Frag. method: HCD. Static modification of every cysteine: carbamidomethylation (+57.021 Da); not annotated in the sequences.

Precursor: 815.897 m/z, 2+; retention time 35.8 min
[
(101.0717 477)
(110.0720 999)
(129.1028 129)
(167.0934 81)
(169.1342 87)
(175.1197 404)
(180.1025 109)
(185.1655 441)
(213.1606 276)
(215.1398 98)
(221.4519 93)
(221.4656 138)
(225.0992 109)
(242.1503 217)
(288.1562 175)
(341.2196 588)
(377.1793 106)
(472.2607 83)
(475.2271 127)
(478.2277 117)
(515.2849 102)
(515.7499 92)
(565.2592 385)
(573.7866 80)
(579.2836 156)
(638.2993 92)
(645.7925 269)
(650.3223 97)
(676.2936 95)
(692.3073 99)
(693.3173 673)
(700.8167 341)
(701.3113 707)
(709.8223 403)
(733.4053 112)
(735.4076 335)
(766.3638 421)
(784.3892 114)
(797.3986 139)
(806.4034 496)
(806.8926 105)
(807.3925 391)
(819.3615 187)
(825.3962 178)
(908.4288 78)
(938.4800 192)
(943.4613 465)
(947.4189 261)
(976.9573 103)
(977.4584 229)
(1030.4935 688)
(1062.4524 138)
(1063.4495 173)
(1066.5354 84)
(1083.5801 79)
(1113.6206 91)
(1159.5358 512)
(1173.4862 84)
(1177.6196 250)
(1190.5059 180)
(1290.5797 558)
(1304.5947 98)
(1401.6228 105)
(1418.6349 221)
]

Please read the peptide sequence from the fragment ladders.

The precursor ion (m/z 815.897, charge 2+) has a neutral mass of 1629.779 Da.

y ions read from the C-terminal end; the starting point is water plus a proton (19.018):
y1 175.1197: +156.1019 = R
y3 377.1793: +202.0596 = possibly A + M, or D + S (order not shown)
y4 478.2277: +101.0484 = T
y5 565.2592: +87.0315 = S
y6 693.3173: +128.0581 = Q
y7 806.4034: +113.0861 = L/I
y8 943.4613: +137.0579 = H
y9 1030.4935: +87.0322 = S
y10 1159.5358: +129.0423 = E
y11 1290.5797: +131.0439 = M
y12 1418.6349: +128.0552 = Q
What is left from the last y ion to MH+: 212.15 = possibly L/I + V (order not shown)

b series, read from the N-terminus, beginning at a proton (1.007):
b2 213.1606: +212.1533 = possibly L/I + V (order not shown)
b3 341.2196: +128.0590 = Q
b4 472.2607: +131.0411 = M
b ion 825.3962: +353.1355 = an unassigned stretch
b ion 938.4800: +113.0838 = L/I
b ion 1066.5354: +128.0554 = Q

Result: <gap 212.1533>QMESHLQST<gap 202.0596>R, incomplete where a mass is shown. L is written for L/I.

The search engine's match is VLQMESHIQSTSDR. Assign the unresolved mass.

VL weighs 212.152, for the gap of 212.1533.
SD weighs 202.059, for the gap of 202.0596.
The peptide's calculated mass is 1629.778 Da.

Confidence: firm
Fragment annotation: 175.12 = y1 +R; 377.18 = y3 +SD; 478.23 = y4 +T; 565.26 = y5 +S; 693.32 = y6 +Q; 806.40 = y7 +I; 943.46 = y8 +H; 1030.49 = y9 +S; 515.75 = y9 2+; 1159.54 = y10 +E; 1290.58 = y11 +M; 645.79 = y11 2+; 1418.63 = y12 +Q; 709.82 = y12 2+; 766.36 = y13 2+ +L; 213.16 = b2 +VL; 341.22 = b3 +Q; 472.26 = b4 +M; 825.40 = b7 +ESH; 938.48 = b8 +I; 1066.54 = b9 +Q; 676.29 = y6-NH3; 1401.62 = y12-NH3; 700.82 = y12-H2O 2+; 701.31 = y12-NH3 2+; 185.17 = a2; 797.40 = a7; 806.89 = precursor-H2O 2+; 807.39 = precursor-NH3 2+; 225.10 = int(SH); 242.15 = int(LQ); 101.07 = immonium Q; 110.07 = immonium H